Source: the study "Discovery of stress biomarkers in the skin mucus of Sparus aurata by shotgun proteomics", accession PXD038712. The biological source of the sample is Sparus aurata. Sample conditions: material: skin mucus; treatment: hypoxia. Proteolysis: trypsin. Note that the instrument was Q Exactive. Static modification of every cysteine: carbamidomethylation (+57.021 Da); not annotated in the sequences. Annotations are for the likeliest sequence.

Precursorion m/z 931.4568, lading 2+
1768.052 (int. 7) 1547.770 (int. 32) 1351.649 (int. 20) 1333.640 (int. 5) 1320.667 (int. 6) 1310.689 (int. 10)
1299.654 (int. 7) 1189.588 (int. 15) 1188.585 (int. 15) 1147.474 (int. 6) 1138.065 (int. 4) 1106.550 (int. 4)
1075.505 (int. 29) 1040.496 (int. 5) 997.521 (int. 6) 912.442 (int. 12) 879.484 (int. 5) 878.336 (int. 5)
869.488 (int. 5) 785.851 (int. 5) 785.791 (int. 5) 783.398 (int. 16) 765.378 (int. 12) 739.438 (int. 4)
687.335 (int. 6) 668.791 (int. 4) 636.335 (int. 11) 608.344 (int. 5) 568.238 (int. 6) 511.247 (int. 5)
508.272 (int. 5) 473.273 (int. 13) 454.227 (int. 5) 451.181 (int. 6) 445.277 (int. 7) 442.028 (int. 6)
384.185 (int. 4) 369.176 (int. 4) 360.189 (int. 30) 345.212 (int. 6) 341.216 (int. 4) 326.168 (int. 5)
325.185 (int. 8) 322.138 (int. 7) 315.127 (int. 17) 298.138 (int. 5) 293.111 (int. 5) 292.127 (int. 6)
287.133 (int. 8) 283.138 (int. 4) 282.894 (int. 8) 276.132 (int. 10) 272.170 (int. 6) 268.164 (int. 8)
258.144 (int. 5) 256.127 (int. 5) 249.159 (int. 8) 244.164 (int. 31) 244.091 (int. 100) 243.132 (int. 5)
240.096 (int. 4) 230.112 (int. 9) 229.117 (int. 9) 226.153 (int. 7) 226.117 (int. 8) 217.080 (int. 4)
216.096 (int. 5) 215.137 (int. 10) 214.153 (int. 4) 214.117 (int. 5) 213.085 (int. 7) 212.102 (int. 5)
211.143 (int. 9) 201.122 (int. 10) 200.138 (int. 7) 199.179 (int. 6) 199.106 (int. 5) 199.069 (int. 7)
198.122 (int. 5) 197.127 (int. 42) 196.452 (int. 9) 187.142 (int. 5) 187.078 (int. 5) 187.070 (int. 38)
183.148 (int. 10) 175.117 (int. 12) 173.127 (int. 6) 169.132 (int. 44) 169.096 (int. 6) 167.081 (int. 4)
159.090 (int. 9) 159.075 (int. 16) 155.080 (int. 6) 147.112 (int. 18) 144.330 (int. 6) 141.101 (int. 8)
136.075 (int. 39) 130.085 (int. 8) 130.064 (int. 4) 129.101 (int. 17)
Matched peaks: 244.091 -> b3; 169.132 -> internal PV-CO; 197.127 -> internal PV; 136.075 -> imm(Y); 187.070 -> b2; 1547.770 -> y12; 244.164 -> y2; 360.189 -> internal PVY; 1075.505 -> y8; 1351.649 -> y10; 147.112 -> y1; 315.127 -> b4; 129.101 -> y1-H2O; 159.075 -> a2; 783.398 -> y6; 1189.588 -> y9 iso1; 1188.585 -> y9; 473.273 -> internal PVYL; 912.442 -> y7; 765.378 -> internal PVYLYE; 636.335 -> y5; 276.132 -> internal FQ; 287.133 -> a4; 268.164 -> internal APV; 325.185 -> internal GAPV; 130.085 -> y1-NH3; 226.117 -> internal GAP; 141.101 -> internal AP-CO; 226.153 -> y2-H2O; 345.212 -> y3; 169.096 -> internal AP; 568.238 -> internal YEFQ; 292.127 -> internal QY; 511.247 -> b6; 1333.640 -> y10-H2O; 293.111 -> internal YE; 216.096 -> a3; 199.106 -> internal TP; 508.272 -> y4
Best match: DAGAPVYLYEFQYTPK 0.99
Modifications: none | Chemical formula: C89H124N18O26 | Error: +3.0 ppm | Matched intensity: 65% | Backbone bonds with an ion: 13 of 15 | Order not shown by the fragments: D1-A2, P5-V6